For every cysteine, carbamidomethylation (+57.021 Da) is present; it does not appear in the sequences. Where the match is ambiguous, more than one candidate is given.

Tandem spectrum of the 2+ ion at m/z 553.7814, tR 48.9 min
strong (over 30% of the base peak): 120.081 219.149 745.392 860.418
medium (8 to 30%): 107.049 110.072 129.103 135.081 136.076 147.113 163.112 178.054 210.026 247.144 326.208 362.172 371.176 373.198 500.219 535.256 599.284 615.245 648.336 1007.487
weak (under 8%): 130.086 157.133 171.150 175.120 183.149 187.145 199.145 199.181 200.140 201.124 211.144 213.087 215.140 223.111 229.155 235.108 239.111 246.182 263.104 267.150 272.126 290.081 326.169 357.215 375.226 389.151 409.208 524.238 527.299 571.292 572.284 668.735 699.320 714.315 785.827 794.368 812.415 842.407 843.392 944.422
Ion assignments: 120.081 = F immonium, 745.392 = y(6), 219.149 = a(2), 860.418 = y(7), 535.256 = y(4), 500.219 = int(PLCE), 247.144 = b(2), 1007.487 = y(8), 373.198 = y(6)²⁺, 599.284 = int(PLCEV), 648.336 = y(5), 371.176 = int(PLC), 147.113 = y(1), 129.103 = y(1)-H2O, 362.172 = b(3), 246.182 = y(2), 263.104 = int(FD), 290.081 = int(CE), 229.155 = y(2)-NH3, 130.086 = y(1)-NH3, 389.151 = int(CEV), 843.392 = y(7)-NH3, 235.108 = int(FD-CO), 211.144 = int(PL), 326.169 = int(DPL), 183.149 = int(PL-CO), 213.087 = int(DP), 842.407 = y(7)-H2O, 375.226 = y(3), 357.215 = y(3)-H2O
Possible identities: {"VFDPLCEVK": "near certain"}
Mods: only the fixed ones | Elemental formula: C50H79N11O15S | Calculated mass: 1105.5478 Da | Error: +0.4 ppm | Share of listed intensity explained: 70% | Bonds covered: 8 of 8 | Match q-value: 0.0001 | Neutral mass: 1105.548 Da

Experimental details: The digest was prepared with trypsin. Measured on Q Exactive (HCD).